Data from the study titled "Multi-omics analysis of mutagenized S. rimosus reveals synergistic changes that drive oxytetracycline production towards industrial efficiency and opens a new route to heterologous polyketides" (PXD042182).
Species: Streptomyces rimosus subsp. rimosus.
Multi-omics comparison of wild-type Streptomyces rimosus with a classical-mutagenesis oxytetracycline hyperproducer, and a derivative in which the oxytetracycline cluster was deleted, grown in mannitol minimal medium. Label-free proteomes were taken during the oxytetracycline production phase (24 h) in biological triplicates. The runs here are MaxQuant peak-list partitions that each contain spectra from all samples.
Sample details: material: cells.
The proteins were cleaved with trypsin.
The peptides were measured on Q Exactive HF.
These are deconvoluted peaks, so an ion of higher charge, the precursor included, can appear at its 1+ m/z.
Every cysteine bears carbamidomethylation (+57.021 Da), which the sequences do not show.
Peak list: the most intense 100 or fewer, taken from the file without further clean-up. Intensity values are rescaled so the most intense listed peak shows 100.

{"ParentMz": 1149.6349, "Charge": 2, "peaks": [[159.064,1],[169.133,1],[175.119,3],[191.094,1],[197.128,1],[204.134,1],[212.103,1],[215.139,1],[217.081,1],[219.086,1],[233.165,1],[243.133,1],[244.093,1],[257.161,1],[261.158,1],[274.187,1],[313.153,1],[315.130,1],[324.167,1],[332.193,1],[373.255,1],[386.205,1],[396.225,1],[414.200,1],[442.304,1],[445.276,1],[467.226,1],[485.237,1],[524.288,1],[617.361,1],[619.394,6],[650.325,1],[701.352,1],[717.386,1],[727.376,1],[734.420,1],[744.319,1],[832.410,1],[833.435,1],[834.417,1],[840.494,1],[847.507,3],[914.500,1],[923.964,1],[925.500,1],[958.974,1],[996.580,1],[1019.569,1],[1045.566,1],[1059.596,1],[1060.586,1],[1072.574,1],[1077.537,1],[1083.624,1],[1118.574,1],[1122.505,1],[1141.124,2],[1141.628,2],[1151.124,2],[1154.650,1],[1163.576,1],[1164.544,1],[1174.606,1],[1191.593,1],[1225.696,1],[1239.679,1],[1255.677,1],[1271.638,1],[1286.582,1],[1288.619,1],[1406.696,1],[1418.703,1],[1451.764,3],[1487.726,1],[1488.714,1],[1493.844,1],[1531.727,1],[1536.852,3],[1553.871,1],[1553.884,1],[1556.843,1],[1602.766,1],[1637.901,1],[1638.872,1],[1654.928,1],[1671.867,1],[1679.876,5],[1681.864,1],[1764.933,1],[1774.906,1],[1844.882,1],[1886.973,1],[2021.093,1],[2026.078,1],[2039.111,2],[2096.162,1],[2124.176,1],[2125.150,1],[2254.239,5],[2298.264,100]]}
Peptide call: LFPNTATPLAGRPDIDFVVVR, 0.60
Measured neutral mass: 2297.255 Da
Assigned peaks: 2298.264 precursor; 619.394 y5; 1679.876 b16; 1451.764 b14; 847.507 y7; 175.119 y1; 1536.852 y14-NH3; 1141.628 precursor-NH3^2 isotope; 1141.124 precursor-NH3^2; 1019.569 y19^2; 1059.596 y9; 1239.679 b12; 2021.093 y19-NH3; 261.158 b2; 2124.176 b20; 1553.884 y14; 2096.162 a20; 1654.928 y15; 1637.901 y15-NH3; 1255.677 y11-NH3; 274.187 y2; 233.165 a2; 734.420 y6; 257.161 y2-NH3; 373.255 y3; 727.376 b7-H2O; 717.386 y6-NH3